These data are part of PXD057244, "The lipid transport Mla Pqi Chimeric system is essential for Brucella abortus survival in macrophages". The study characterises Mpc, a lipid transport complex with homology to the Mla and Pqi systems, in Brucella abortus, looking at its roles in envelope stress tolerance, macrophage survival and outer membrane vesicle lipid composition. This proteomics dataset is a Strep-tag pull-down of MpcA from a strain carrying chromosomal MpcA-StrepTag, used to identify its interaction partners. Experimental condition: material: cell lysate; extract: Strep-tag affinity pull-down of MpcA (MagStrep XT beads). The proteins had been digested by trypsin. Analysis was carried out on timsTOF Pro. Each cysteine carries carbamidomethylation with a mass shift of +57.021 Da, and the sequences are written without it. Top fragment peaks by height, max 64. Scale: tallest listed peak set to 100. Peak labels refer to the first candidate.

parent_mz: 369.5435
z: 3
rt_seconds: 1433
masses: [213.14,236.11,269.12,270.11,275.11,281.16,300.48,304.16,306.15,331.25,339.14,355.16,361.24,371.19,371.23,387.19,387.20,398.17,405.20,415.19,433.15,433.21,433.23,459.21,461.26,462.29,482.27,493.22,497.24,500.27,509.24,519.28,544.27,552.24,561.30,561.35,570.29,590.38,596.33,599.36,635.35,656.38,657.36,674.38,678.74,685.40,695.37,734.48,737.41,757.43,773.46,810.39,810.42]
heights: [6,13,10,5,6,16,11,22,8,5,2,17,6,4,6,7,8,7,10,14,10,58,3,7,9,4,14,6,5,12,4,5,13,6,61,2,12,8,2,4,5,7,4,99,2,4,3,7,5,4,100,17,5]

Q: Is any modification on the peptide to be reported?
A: No modification to report.

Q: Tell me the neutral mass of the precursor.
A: 1105.609 Da, the result of (m/z minus 1.00728) times 3.

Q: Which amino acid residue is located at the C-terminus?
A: Arginine, symbol R.

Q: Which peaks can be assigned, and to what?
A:
* 304.16 = y2+ +ER
* 433.21 = y3+ +E
* 561.30 = y4+ +K
* 281.16 = y4++
* 674.38 = y5+ +L
* 773.46 = y6+ +V
* 415.19 = y3-H2O+
* 544.27 = y4-NH3+
* 656.38 = y5-H2O+
* 657.36 = y5-NH3+
* 500.27 = int(LKEE)

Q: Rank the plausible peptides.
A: VSFVLKEER
Match probability: 0.99
Could also be: nothing close

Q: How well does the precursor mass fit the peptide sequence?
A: That is an error of -4.0 ppm, since the calculated m/z is 369.5450.

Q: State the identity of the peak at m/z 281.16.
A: The ion at m/z 281.16 is y4++, corresponding to the last 4 residues (KEER), charge 2+.

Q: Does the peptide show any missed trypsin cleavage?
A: 1 (after K6).

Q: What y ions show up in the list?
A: y2, y3, y4, y5 and y6.